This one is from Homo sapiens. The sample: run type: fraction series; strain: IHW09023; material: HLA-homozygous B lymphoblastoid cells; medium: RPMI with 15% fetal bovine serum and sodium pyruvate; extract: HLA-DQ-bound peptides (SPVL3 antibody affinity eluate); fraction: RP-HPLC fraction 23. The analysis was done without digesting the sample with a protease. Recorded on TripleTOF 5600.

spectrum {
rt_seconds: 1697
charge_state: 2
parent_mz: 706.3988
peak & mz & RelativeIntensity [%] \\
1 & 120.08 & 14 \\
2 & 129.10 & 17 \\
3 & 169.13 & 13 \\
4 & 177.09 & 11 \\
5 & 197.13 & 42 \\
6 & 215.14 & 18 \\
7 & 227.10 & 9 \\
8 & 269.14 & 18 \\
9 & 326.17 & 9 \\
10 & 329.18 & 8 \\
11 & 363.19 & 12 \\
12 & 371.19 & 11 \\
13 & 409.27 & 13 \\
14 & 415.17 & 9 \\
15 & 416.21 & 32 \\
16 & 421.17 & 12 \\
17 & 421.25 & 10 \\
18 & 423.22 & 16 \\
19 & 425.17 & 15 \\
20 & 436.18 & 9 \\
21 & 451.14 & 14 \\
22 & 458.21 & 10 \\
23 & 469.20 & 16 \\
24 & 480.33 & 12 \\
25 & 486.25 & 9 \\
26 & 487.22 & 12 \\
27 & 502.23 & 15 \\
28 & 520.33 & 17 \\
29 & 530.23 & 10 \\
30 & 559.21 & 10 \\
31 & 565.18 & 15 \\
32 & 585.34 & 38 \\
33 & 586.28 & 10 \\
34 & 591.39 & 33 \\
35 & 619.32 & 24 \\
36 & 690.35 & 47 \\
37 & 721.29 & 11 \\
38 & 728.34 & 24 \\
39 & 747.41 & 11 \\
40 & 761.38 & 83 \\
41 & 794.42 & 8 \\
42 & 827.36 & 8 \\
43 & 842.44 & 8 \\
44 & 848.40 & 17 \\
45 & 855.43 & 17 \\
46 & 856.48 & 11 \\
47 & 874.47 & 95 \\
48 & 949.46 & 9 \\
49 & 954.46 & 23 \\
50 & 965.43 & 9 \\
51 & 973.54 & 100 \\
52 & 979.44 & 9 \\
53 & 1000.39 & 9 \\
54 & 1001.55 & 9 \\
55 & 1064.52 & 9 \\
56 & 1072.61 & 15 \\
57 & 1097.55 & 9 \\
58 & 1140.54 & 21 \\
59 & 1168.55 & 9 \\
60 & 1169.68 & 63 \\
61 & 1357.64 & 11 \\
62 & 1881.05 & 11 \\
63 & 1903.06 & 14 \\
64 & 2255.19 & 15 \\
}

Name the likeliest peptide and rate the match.
EIPVVIAASEDRL - 99%

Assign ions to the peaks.
| m/z | ion |
|---|---|
| 197.13 | int PV |
| 215.14 | a2 |
| 421.25 | b4-H2O |
| 480.33 | int PVVIA |
| 520.33 | b5-H2O |
| 585.34 | y11(2+) |
| 619.32 | y5 |
| 690.35 | y6 |
| 761.38 | y7 |
| 856.48 | y8-H2O |
| 874.47 | y8 |
| 973.54 | y9 |
| 1072.61 | y10 |
| 1169.68 | y11 |

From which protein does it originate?
Glycosyltransferase 8 domain-containing protein 1 (GLT8D1, Q68CQ7), residues 65 to 77.